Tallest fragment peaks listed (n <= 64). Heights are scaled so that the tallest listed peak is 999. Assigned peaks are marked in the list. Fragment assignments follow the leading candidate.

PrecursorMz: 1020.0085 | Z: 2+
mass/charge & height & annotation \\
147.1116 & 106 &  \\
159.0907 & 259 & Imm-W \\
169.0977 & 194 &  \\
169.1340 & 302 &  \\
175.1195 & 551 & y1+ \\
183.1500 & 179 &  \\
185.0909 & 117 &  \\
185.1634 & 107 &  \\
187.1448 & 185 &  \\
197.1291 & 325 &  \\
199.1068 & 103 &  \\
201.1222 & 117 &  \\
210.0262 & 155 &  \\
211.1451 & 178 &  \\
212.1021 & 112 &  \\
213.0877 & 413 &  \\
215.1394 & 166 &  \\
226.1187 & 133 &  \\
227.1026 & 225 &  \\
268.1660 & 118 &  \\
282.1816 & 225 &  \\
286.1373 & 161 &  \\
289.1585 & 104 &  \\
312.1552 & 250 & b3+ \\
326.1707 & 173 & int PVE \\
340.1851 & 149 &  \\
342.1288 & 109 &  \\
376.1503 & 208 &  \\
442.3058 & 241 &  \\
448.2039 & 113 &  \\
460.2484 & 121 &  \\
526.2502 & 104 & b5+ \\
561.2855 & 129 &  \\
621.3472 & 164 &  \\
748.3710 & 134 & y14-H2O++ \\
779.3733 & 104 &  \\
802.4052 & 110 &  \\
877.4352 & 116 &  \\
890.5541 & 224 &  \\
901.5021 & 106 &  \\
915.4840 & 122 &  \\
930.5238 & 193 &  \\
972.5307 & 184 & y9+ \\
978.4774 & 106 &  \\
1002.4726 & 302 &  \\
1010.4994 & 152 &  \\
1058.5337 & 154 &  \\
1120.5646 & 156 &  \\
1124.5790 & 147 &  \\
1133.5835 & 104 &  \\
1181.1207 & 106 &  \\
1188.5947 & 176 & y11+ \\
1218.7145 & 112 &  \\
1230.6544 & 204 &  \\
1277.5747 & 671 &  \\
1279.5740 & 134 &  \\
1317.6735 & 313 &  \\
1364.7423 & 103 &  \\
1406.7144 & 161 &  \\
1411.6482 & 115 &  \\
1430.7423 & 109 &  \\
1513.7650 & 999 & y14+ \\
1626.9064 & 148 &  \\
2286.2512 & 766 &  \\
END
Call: VDPDVPVEESWGALAEAVR
Assignment confidence: probable, 90%
Calculated monoisotopic mass: 2038.0007 Da
Precursor mass error: +0.8 ppm
Explained intensity: 22%
Bonds covered: 5 of 18
Protein match: General stress protein 69 (yhdN2, A0ABY3YVE6)
Protein positions: 133-151
Organism: Streptomyces rimosus

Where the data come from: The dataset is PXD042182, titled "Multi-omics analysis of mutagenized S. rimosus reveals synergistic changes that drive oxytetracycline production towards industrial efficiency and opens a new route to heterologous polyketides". Organism of origin: Streptomyces rimosus subsp. rimosus. The sample: material: cells. Digestion protease: trypsin. Spectra were acquired on Q Exactive HF. These are deconvoluted peaks, so an ion of higher charge, the precursor included, can appear at its 1+ m/z.